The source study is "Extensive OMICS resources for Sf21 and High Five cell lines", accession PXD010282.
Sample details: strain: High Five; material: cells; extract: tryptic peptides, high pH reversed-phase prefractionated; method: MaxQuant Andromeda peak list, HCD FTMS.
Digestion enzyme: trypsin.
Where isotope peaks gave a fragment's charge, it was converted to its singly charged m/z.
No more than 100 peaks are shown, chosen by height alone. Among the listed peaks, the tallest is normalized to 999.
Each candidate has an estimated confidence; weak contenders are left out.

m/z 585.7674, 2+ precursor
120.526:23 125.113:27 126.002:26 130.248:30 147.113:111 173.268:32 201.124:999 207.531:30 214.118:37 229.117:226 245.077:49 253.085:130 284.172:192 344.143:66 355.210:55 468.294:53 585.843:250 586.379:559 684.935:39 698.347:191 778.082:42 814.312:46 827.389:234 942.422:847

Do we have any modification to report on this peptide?
No, nothing to report.

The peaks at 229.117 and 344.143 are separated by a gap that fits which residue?
Spacing 115.026 -> aspartate (D), residue mass 115.027.

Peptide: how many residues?
The peptide has 10 residues.

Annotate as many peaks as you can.
147.113 (y1 +K) | 284.172 (y2 +H) | 355.210 (y3 +A) | 468.294 (y4 +L) | 698.347 (y6 +DD) | 827.389 (y7 +E) | 942.422 (y8 +D) | 229.117 (b2 +DL) | 344.143 (b3 +D) | 201.124 (a2) | 245.077 (internal DE)

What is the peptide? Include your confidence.
DLDEDDLAHK
Probability: 0.99

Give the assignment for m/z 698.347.
The identity of the m/z 698.347 peak is y6: the last 6 residues (DDLAHK), charge 1+.

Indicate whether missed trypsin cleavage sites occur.
No.